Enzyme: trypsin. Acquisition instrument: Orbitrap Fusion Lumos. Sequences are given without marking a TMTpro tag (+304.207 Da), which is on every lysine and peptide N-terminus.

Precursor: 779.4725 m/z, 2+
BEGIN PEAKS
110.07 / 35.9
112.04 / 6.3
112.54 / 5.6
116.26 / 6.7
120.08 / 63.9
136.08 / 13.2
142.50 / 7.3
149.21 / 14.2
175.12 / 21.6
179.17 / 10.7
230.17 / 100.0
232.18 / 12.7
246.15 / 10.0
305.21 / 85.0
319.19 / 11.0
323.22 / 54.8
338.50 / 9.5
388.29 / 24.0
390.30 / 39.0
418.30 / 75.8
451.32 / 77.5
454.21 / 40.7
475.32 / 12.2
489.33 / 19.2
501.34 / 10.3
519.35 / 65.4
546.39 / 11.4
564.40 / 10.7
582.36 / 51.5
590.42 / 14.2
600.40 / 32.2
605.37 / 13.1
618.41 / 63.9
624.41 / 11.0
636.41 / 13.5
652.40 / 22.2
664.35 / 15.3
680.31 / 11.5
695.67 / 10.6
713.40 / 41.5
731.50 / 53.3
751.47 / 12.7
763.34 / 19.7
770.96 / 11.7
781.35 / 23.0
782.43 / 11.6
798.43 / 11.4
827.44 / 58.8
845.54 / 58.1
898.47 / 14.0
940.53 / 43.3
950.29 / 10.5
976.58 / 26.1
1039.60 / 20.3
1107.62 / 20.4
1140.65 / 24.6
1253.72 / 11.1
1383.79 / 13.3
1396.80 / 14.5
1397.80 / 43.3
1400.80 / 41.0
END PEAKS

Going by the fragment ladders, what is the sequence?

Neutral precursor mass: 1556.930 Da, from m/z 779.4725 at charge 2+.

Starting from water plus a proton (19.018), the y series reads from the C-terminus:
y1 451.32: +432.30 = K(+304.21)
y2 582.36: +131.04 = M
y3 713.40: +131.04 = M
y4 827.44: +114.04 = N
y5 940.53: +113.09 = L/I
y6 1039.60: +99.07 = V
y7 1140.65: +101.05 = T
From the final y ion to the whole peptide (MH+): 417.29 = L/I with the terminal +304.21

The b series is read from the N-terminus and starts from a proton (1.007):
b1 418.30: +417.29 = L/I with the terminal +304.21
b2 519.35: +101.05 = T
b3 618.41: +99.06 = V
b4 731.50: +113.09 = L/I
b5 845.54: +114.04 = N
b6 976.58: +131.04 = M
b7 1107.62: +131.04 = M
From the final b ion to the full peptide (MH+, water subtracted): 432.31 = K(+304.21)

Calculated mass 1556.928 Da; matched peptide LTVLNMMK. The mass differences alone cannot distinguish L from I.

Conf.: 0.99
Peak assignments: {"451.32": "y1", "582.36": "y2", "713.40": "y3", "827.44": "y4", "940.53": "y5", "1039.60": "y6", "1140.65": "y7", "418.30": "b1", "519.35": "b2", "618.41": "b3", "731.50": "b4", "845.54": "b5", "976.58": "b6", "1107.62": "b7", "501.34": "b2-H2O", "600.40": "b3-H2O", "390.30": "a1", "590.42": "a3", "770.96": "parent-NH3²⁺", "305.21": "cleaved tag"}